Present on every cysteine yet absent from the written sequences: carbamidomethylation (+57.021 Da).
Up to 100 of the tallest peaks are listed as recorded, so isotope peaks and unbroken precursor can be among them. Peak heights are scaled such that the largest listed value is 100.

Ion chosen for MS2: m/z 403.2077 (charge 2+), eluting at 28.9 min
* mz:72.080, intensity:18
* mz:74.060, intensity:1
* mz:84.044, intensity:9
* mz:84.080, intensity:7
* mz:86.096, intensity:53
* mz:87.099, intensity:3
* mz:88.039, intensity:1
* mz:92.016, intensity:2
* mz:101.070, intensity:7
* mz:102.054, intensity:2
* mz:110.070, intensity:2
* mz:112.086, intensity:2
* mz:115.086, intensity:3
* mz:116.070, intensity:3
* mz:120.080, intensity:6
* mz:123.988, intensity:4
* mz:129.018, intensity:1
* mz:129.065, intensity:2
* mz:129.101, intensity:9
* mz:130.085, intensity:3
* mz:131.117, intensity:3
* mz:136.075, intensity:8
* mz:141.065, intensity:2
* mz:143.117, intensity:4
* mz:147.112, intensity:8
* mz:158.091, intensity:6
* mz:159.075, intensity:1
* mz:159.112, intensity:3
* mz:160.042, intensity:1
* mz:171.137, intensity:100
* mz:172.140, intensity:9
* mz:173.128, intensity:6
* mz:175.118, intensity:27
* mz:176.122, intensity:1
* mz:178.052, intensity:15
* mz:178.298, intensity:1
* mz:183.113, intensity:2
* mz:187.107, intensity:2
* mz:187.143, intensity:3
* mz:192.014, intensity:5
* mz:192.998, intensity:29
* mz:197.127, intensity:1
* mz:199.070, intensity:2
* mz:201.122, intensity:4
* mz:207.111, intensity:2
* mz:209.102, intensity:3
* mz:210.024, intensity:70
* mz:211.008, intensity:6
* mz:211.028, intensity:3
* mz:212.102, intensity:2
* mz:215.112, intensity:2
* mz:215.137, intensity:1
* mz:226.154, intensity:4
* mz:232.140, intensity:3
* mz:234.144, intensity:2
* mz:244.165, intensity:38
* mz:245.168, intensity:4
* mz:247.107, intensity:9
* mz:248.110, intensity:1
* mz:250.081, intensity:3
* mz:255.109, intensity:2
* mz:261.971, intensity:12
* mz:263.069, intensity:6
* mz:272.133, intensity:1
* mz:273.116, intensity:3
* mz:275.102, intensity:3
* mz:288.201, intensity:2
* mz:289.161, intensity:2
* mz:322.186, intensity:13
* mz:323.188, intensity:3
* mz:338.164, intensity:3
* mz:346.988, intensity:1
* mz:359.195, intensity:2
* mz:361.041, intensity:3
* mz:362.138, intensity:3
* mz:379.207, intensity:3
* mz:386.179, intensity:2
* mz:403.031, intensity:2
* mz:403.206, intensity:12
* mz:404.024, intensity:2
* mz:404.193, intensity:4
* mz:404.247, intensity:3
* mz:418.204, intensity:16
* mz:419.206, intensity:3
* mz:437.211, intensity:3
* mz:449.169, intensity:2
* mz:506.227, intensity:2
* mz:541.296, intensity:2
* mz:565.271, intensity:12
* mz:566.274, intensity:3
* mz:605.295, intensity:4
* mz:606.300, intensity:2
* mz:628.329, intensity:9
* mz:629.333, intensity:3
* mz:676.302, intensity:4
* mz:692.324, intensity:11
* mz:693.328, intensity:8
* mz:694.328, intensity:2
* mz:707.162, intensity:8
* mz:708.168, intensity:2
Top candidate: ISVM[+15.9949]DPK - 99%
Mods: oxidation on M4; Elemental formula: C34H60N8O12S; Error: -5.3 ppm; Cleavages seen: 6 of 6; Organism: Methanococcus maripaludis; Measured neutral mass: 804.401 Da; Order not shown by the fragments: none
Peak identities: imm(L/I) (86.096), y2 (244.165), imm(V) (72.080), prec^2 (403.206), y6 (692.324), y1-H2O (129.101), y6-CH4SO (628.329), y6+i (693.328), y1 (147.112), imm(K-NH3) (84.080), a2 (173.128), y2-H2O (226.154), y2+i (245.168), b2 (201.122), y5 (605.295), int. VM[+15.9949]D (362.138), imm(L/I)+i (87.099), y6-CH4SO+i (629.333), y1-NH3 (130.085), b2-H2O (183.113), y6+2i (694.328), int. SVM[+15.9949]D (449.169), y4 (506.227), y3 (359.195), y5-CH4SO (541.296), y5+i (606.300), imm(D) (88.039)

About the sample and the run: Organism: Methanococcus maripaludis. The sample: material: Strep-Tactin affinity-purified protein complexes. The proteins underwent trypsin digestion. Spectra from Orbitrap Fusion Lumos.